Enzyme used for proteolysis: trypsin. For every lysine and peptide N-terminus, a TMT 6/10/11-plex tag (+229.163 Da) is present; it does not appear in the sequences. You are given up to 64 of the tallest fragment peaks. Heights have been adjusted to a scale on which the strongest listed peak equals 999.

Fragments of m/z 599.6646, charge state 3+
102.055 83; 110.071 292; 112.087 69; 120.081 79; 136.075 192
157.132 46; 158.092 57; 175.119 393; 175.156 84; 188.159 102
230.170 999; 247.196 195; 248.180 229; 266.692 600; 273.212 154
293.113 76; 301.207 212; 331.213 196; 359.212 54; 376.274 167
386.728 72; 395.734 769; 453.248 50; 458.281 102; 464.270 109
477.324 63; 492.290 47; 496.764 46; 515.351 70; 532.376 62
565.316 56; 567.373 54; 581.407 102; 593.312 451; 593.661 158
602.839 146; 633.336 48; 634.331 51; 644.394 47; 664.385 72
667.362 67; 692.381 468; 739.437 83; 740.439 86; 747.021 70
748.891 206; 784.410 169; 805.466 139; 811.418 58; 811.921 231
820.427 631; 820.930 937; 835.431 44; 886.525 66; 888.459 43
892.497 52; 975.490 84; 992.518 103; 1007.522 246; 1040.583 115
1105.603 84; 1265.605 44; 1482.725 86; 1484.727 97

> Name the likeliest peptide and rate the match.
1) AYEVLSDEEKR [very high]

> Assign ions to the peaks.
102.055 [E immonium], 112.087 [R-NH3 immonium], 136.075 [Y immonium], 158.092 [y1-NH3], 175.119 [y1], 230.170 [cleaved tag], 266.692 [y2++], 273.212 [a1], 293.113 [int YE], 301.207 [b1], 331.213 [y3++], 386.728 [y4-H2O++], 395.734 [y4++], 453.248 [y5++], 464.270 [b2], 496.764 [y6++], 515.351 [y2-NH3], 532.376 [y2], 565.316 [a3], 593.312 [b3], 593.661 [precursor-H2O+++], 602.839 [y8++], 644.394 [y3-NH3], 664.385 [a4], 667.362 [y9++], 692.381 [b4], 748.891 [y10++], 805.466 [b5], 888.459 [y5-NH3], 892.497 [b6], 975.490 [y6-NH3], 992.518 [y6], 1007.522 [b7], 1105.603 [y7], 1265.605 [b9]

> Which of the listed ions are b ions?
b1, b2, b3, b4, b5, b6, b7 and b9.

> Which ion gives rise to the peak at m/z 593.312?
m/z 593.312 is due to b3, that is, the first 3 residues (AYE), charge 1+.

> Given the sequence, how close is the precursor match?
The expected m/z is 599.6647, making the error -0.1 ppm.